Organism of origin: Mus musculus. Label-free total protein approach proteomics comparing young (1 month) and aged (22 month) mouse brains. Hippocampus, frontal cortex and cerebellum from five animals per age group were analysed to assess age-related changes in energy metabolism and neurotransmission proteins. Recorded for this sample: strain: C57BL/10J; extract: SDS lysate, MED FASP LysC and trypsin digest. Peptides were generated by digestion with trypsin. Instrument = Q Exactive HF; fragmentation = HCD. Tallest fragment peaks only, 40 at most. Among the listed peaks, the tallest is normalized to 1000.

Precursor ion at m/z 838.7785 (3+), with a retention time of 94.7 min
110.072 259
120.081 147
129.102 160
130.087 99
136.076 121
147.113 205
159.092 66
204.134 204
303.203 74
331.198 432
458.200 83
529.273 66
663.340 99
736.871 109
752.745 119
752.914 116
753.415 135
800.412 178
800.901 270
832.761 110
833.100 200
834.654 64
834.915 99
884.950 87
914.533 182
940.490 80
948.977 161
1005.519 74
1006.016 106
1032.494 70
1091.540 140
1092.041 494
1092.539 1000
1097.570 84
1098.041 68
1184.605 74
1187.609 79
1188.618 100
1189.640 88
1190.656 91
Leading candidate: DRADLPTLGFTHFQ(+0.98)PAQLTTVGK
Confidence: 0.55
Also possible: DRADLPTLGFTHFQPAQLTTVGK as its M+1 isotope, probability 0.20
Either deamidation, or the instrument picked a heavier isotope.
Explained peaks (top candidate):
- 147.113: y1
- 204.134: y2
- 303.203: y3
- 914.533: y9
- 1190.656: y11
- 458.200: b4
- 1187.609: b11
- 800.901: b14^2+
- 884.950: b16^2+
- 948.977: b17^2+
- 1005.519: b18^2+
- 1184.605: b22^2+
- 129.102: y1-H2O
- 130.087: y1-NH3
- 1097.570: b20-H2O^2+
- 1098.041: b20-NH3^2+
- 832.761: precursor-H2O^3+
- 833.100: precursor-NH3^3+
- 110.072: Imm-H
- 120.081: Imm-F
- 1006.016: b18^2+ iso1
- 1188.618: b11 iso1